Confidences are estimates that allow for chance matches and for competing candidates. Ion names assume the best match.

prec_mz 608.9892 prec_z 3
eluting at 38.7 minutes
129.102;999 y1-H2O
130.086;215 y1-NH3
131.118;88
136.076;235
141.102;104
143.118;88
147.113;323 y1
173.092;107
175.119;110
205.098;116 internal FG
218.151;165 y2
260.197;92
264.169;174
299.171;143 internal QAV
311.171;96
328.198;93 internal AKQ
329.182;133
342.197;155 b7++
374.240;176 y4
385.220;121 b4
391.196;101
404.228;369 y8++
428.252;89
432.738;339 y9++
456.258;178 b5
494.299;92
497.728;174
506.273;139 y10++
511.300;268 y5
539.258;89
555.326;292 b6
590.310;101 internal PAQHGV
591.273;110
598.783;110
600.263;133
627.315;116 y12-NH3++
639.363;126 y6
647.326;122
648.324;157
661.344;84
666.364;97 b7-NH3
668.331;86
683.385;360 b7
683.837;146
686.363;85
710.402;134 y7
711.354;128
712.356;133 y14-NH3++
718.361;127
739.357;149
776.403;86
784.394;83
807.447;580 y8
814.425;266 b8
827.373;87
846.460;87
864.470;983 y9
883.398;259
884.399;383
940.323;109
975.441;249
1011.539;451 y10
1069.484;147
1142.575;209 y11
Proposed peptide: GAKQAVQMFGPAQHGVAK (firm, 99%)
Mods: none; Error: -0.4 ppm; Share of listed intensity explained: 62%; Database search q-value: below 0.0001; Measured neutral mass: 1823.946 Da

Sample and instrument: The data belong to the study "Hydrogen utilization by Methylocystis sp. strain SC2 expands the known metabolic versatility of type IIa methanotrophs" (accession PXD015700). Derived from Methylocystis hydrogenophila. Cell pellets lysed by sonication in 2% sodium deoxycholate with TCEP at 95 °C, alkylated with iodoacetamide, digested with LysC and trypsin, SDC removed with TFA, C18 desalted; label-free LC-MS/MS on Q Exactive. Recorded for this sample: strain: SC2; material: cells. Peptides were generated by digestion with trypsin. For these measurements the instrument was Q Exactive.